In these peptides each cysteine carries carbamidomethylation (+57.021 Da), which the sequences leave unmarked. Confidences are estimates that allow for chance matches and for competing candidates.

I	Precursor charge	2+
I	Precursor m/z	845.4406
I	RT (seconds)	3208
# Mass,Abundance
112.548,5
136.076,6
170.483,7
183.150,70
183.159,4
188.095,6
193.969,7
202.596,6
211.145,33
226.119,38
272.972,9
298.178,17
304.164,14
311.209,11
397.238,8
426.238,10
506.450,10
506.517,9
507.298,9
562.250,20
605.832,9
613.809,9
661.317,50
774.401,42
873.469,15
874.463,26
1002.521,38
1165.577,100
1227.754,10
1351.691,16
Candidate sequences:
1) GAPISVYQ(deam)VIVEEER (confident)
Modifications: deamidation on Q8; Elemental formula: C75H120N18O26; Precursor error: +2.7 ppm; Matched intensity: 78%; Bonds covered: 10 of 14; Protein: Receptor-type tyrosine-protein phosphatase U (PTPRU, Q92729); Protein positions: 619-633; Stretches of unproven order: G1-P3, E14-R15
Assigned peaks: Imm-Y at 136.08, internal PI-CO at 183.15, internal PI at 211.15, b3 at 226.12, internal PIS at 298.18, y2 at 304.16, b5 at 426.24, b6-H2O at 507.30, y4 at 562.25, y5 at 661.32, y6 at 774.40, y7 at 873.47, y8 at 1002.52, y9 at 1165.58, y11 at 1351.69

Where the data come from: The sample was obtained from Homo sapiens. Proteolytic enzyme: trypsin. Note that fragmentation was by HCD.